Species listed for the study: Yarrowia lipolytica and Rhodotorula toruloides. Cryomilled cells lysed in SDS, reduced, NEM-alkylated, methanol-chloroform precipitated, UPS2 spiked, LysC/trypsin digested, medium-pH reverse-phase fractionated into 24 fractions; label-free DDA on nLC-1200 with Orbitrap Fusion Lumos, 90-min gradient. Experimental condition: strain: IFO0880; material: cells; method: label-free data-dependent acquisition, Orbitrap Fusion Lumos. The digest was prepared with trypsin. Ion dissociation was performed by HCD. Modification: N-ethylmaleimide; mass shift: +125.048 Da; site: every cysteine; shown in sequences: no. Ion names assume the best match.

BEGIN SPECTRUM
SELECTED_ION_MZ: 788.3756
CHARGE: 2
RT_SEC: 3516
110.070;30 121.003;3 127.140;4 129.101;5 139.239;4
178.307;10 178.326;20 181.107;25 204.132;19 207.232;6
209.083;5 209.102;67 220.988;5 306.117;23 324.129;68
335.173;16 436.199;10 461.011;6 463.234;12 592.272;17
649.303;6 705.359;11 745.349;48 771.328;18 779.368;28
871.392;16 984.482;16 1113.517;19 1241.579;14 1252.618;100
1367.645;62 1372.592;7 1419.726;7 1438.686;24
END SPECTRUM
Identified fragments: 110.070 -> immonium H, 129.101 -> y1-H2O, 181.107 -> a2, 204.132 -> y2, 209.102 -> b2, 306.117 -> b3-H2O, 324.129 -> b3, 335.173 -> y3, 436.199 -> b8++, 463.234 -> y4, 592.272 -> y5, 705.359 -> y6, 779.368 -> prec-H2O++, 871.392 -> b8, 984.482 -> b9, 1113.517 -> b10, 1241.579 -> b11, 1252.618 -> y11, 1367.645 -> y12, 1438.686 -> y13
Peptide call: HADPSSYLLEQMGK
Confidence: secure
PTMs: none | Chemical formula: C68H106N18O23S | Monoisotopic mass: 1574.7399 Da | Mass error: -2.1 ppm | Explained intensity: 80% | Cleavages seen: 8 of 13 | Observed mass: 1574.737 Da